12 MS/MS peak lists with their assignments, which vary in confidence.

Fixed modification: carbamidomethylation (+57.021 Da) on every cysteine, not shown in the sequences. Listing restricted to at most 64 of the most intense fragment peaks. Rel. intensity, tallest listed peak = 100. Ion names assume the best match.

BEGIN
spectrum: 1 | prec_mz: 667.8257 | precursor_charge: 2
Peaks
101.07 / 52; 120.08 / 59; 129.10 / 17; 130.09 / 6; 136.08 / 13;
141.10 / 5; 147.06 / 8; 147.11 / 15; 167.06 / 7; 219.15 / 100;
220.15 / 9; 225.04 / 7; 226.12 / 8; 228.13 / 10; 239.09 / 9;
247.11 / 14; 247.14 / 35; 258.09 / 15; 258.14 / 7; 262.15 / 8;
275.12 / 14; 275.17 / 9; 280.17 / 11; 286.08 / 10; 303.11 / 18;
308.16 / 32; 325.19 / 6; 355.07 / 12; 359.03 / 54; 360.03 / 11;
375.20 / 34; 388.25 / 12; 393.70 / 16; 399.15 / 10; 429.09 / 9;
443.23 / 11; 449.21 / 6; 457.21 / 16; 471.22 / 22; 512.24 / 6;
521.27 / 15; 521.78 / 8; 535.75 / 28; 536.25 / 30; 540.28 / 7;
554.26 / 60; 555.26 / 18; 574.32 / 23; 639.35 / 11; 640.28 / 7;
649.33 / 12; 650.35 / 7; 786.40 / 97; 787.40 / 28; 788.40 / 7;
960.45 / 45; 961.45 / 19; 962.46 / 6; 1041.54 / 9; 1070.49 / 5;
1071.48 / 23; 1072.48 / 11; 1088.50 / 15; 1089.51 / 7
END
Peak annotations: -
Putative IDs: unassigned

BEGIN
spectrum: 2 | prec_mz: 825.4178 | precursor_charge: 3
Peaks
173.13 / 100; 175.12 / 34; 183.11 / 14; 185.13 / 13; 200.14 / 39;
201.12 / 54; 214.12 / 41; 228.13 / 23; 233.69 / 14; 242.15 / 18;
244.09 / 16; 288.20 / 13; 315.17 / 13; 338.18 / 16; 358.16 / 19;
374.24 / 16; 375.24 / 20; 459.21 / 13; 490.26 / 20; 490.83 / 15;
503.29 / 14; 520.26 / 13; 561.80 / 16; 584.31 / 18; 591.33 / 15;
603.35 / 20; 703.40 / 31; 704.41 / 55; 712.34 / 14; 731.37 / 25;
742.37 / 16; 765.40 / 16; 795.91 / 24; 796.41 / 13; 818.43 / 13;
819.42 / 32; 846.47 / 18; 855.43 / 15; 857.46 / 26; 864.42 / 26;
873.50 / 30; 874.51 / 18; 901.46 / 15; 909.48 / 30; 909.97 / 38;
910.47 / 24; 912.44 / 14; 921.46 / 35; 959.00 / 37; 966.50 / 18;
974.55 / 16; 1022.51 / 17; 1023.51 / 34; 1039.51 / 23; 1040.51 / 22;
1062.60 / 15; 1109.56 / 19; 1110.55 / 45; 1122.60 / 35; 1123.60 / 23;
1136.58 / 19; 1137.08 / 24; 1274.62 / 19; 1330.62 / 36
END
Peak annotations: -
Putative IDs: no peptide assigned

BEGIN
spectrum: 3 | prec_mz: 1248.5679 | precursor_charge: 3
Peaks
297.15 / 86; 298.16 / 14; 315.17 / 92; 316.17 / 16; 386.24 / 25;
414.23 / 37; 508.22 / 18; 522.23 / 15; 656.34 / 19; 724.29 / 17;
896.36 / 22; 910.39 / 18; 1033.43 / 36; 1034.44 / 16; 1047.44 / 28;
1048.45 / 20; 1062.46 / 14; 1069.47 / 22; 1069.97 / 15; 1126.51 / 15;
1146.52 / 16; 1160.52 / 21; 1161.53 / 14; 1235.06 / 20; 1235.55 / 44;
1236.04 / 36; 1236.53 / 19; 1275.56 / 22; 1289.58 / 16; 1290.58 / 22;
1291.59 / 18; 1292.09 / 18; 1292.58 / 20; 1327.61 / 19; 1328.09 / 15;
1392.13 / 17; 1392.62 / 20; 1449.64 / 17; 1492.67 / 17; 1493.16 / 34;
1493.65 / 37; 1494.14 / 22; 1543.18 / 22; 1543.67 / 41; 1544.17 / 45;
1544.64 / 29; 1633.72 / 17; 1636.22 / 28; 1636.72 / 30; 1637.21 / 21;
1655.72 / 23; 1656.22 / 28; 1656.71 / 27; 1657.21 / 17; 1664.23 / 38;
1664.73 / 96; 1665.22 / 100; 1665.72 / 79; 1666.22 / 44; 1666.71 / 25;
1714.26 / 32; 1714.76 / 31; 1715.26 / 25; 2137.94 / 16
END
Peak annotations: -
Putative IDs: no peptide assigned

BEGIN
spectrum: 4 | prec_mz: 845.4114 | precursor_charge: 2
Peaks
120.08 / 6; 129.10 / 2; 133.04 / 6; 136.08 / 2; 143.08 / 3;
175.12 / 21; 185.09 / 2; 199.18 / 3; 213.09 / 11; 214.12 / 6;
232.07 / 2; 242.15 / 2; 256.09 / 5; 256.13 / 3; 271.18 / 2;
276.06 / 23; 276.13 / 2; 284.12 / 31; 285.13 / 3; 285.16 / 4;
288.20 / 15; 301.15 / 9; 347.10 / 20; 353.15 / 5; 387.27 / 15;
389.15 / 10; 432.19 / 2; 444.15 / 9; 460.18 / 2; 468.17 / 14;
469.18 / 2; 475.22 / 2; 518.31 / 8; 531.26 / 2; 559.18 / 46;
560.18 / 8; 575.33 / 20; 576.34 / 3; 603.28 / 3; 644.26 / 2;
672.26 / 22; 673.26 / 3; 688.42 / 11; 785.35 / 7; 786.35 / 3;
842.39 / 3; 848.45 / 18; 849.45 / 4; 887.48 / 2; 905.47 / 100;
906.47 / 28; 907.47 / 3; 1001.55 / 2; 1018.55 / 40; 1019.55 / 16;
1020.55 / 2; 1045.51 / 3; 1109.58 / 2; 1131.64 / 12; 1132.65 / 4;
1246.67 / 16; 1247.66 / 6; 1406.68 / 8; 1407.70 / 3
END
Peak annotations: 575.33 y5, 905.47 y7, 1018.55 y8, 1131.64 y9, 389.15 b4, 460.18 b5, 559.18 b6, 672.26 b7, 785.35 b8, 387.27 y3-H2O, 432.19 a5, 531.26 a6, 644.26 a7, 276.06 b3 or y2, 444.15 y4-H2O or y7-H2O++, 560.18 b6 iso1, 576.34 y5 iso1, 673.26 b7 iso1, 786.35 b8 iso1, 906.47 y7 iso1, 1019.55 y8 iso1, 1132.65 y9 iso1
Putative IDs: {"GAM[Oxidation]LAVLISY[Phospho]IGEEK": "highly likely, 85%", "GAM[Oxidation]LAVLIS[Phospho]YIGEEK": "less likely, 10%"}
The site of the modification is ambiguous.
Molecular formula: C72H121N16O26PS
Calculated mass: 1688.8096 Da
Precursor error: -0.8 ppm
Intensity explained: 58%

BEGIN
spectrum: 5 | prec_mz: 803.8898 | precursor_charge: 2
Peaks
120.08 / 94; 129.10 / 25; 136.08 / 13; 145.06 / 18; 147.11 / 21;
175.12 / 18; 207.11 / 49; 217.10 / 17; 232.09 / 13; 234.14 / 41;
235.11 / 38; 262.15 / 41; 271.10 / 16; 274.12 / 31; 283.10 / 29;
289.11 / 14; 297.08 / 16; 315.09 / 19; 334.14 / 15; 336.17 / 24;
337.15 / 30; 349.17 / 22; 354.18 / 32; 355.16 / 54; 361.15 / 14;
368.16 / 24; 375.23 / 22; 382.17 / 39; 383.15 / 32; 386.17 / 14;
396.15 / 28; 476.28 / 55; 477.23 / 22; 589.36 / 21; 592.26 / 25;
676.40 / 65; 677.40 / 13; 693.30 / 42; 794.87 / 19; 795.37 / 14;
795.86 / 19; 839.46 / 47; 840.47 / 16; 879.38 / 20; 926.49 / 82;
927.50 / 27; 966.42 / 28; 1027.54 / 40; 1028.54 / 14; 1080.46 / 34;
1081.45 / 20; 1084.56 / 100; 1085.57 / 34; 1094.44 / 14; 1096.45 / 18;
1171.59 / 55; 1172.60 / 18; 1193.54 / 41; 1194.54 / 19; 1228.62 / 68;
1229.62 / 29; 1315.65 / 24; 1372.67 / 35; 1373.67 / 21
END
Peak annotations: -
Putative IDs: unidentified

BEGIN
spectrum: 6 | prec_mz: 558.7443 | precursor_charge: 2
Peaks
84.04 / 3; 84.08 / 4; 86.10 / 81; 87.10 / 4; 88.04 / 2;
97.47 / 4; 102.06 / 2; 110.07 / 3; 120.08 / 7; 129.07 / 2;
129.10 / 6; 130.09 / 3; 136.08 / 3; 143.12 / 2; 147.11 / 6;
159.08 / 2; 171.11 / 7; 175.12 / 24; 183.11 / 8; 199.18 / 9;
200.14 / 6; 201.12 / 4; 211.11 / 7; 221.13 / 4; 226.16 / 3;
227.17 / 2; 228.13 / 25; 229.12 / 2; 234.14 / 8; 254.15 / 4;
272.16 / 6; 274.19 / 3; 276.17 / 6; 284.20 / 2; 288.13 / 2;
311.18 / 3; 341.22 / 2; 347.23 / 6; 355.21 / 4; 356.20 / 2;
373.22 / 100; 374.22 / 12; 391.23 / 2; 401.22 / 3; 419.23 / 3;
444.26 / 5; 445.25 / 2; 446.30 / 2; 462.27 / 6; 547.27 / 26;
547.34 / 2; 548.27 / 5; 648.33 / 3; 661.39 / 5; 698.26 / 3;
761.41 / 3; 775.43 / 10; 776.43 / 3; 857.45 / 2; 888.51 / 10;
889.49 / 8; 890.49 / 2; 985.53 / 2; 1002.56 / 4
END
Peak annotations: -
Putative IDs: unknown

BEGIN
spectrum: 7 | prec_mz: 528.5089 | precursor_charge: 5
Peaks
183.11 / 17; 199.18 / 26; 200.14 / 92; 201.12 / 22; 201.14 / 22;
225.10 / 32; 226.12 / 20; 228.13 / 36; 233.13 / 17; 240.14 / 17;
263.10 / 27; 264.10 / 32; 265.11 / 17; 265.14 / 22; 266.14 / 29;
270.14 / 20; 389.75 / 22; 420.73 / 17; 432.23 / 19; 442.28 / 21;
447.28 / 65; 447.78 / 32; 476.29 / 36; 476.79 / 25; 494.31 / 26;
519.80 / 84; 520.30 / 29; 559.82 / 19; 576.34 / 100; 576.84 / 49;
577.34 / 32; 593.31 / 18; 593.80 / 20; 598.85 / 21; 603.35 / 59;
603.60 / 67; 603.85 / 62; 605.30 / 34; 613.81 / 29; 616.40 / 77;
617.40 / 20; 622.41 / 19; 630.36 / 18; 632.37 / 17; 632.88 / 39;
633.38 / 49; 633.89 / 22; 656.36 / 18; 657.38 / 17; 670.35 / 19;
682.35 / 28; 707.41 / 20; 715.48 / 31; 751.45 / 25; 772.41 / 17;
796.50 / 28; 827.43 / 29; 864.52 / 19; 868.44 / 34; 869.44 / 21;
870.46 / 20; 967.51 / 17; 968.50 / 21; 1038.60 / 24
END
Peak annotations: -
Putative IDs: no peptide assigned

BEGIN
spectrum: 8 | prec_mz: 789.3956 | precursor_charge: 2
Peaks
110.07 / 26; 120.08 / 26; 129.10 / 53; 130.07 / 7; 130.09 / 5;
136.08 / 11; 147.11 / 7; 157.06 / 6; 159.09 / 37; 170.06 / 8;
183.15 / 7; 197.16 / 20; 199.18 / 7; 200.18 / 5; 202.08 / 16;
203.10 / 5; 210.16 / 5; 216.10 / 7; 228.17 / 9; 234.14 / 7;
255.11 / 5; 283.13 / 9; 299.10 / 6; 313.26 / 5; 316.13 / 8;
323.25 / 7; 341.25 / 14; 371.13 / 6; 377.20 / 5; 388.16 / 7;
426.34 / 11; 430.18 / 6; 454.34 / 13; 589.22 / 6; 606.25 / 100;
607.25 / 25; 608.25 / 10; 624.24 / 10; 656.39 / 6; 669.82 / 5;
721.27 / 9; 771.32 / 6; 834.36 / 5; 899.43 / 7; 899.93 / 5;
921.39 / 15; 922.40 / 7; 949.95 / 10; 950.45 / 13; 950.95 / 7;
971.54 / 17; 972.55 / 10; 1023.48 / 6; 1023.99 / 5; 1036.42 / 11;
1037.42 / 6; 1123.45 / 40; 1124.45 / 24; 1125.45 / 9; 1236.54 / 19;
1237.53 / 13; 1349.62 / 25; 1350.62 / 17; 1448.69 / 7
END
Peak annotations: -
Putative IDs: unknown

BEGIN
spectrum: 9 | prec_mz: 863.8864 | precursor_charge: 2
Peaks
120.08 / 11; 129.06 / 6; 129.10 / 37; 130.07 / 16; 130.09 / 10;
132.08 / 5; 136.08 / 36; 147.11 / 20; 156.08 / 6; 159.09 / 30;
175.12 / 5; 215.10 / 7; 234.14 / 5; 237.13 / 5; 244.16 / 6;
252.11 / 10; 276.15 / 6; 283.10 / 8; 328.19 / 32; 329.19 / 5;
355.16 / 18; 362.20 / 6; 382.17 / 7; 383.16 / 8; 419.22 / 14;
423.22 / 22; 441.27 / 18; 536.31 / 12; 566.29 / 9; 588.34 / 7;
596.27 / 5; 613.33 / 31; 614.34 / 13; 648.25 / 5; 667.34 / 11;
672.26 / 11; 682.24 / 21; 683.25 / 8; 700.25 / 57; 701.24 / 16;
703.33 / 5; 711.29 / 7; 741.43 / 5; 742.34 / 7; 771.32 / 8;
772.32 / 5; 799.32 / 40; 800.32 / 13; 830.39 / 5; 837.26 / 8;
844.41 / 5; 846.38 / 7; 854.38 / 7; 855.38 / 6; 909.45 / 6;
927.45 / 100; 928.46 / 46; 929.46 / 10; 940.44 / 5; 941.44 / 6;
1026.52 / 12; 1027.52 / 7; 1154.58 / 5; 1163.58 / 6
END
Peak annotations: -
Putative IDs: no reliable match

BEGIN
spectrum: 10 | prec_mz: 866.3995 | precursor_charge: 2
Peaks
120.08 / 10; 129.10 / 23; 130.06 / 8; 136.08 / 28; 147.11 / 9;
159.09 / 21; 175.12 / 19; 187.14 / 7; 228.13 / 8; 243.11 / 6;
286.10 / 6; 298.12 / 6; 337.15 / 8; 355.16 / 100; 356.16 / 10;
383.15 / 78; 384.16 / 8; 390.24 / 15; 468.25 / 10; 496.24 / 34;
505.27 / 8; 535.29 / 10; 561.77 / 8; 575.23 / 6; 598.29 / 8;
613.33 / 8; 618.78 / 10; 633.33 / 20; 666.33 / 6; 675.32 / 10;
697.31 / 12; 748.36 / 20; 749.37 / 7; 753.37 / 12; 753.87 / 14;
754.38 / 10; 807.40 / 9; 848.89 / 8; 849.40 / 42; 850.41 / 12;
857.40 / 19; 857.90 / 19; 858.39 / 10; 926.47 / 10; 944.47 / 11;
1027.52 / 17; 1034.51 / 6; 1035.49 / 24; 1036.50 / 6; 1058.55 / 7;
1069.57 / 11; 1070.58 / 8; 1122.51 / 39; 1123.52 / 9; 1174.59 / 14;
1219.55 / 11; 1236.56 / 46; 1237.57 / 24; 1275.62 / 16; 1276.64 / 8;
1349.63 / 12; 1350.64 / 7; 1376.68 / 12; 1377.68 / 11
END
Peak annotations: -
Putative IDs: not identified

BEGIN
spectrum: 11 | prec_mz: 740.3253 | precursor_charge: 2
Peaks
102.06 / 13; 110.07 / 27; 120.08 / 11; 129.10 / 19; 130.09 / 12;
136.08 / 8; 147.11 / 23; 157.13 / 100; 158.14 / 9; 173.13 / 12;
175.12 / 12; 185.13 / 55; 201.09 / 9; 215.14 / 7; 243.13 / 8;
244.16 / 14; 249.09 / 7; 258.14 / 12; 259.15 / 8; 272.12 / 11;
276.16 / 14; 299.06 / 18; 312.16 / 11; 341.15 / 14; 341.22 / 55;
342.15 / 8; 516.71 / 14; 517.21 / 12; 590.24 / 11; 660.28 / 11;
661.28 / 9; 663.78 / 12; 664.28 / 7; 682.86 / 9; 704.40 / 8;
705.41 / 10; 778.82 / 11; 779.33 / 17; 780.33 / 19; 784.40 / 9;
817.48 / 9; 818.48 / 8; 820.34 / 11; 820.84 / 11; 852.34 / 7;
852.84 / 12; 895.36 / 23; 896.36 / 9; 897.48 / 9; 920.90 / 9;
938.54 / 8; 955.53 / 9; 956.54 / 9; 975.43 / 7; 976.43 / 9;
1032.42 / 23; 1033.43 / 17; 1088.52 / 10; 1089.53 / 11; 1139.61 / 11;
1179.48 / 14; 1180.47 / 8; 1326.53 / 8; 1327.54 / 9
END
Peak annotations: -
Putative IDs: none found

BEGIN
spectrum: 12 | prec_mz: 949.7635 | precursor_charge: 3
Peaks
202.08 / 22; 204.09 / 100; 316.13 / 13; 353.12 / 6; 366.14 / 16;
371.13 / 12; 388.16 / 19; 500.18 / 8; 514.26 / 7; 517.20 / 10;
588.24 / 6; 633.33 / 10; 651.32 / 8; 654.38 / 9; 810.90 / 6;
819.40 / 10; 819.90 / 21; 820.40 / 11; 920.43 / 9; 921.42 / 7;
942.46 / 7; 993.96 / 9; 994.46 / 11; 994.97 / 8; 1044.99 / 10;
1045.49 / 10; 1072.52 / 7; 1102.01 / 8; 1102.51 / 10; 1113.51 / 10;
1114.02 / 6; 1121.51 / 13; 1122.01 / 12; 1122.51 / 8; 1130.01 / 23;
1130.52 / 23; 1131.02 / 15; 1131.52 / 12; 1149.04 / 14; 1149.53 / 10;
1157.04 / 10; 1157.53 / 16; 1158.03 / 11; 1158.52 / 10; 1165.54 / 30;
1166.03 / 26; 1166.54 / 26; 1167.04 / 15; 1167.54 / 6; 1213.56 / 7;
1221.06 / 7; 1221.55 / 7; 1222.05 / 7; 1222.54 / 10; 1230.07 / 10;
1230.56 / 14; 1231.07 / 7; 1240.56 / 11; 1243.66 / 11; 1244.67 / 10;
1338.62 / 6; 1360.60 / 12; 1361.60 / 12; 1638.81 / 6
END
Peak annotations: -
Putative IDs: unknown

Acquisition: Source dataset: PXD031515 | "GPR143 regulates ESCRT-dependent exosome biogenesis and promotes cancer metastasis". This one is from Homo sapiens. Which instrument? Q Exactive. Fragment m/z values are accurate only to about 0.5.